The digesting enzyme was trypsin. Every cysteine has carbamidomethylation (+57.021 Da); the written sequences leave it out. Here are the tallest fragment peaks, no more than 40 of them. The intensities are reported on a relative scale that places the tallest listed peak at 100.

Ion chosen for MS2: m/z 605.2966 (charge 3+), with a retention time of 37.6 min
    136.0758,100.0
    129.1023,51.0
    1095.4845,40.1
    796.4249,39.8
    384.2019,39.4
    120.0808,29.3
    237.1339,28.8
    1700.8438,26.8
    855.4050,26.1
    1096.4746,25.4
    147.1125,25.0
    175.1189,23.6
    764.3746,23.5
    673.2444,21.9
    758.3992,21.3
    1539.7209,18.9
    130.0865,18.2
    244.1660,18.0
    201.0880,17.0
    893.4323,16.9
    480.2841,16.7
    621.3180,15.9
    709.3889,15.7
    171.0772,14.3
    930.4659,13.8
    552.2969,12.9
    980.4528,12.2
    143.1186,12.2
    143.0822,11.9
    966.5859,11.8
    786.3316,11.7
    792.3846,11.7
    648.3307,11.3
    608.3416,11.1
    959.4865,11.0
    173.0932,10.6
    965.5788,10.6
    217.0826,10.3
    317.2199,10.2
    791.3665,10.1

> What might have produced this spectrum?
VHFPASTDYSTQYGLK, probability 99%

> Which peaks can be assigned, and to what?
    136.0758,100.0 imm(Y)
    129.1023,51.0 y1-H2O
    1095.4845,40.1 ?
    796.4249,39.8 y7
    384.2019,39.4 b3
    120.0808,29.3 imm(F)
    237.1339,28.8 b2
    1700.8438,26.8 ?
    855.4050,26.1 b8
    1096.4746,25.4 ?
    147.1125,25.0 y1
    175.1189,23.6 ?
    764.3746,23.5 ?
    673.2444,21.9 ?
    758.3992,21.3 ?
    1539.7209,18.9 ?
    130.0865,18.2 y1-NH3
    244.1660,18.0 ?
    201.0880,17.0 ?
    893.4323,16.9 ?
    480.2841,16.7 y4
    621.3180,15.9 b6-H2O
    709.3889,15.7 y6
    171.0772,14.3 ?
    930.4659,13.8 ?
    552.2969,12.9 b5
    980.4528,12.2 ?
    143.1186,12.2 ?
    143.0822,11.9 ?
    966.5859,11.8 ?
    786.3316,11.7 ?
    792.3846,11.7 ?
    648.3307,11.3 ?
    608.3416,11.1 y5
    959.4865,11.0 y8
    173.0932,10.6 ?
    965.5788,10.6 ?
    217.0826,10.3 internal TD
    317.2199,10.2 y3
    791.3665,10.1 ?

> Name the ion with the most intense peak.
The identity of the m/z 136.0758 peak is imm(Y): the immonium ion of tyrosine.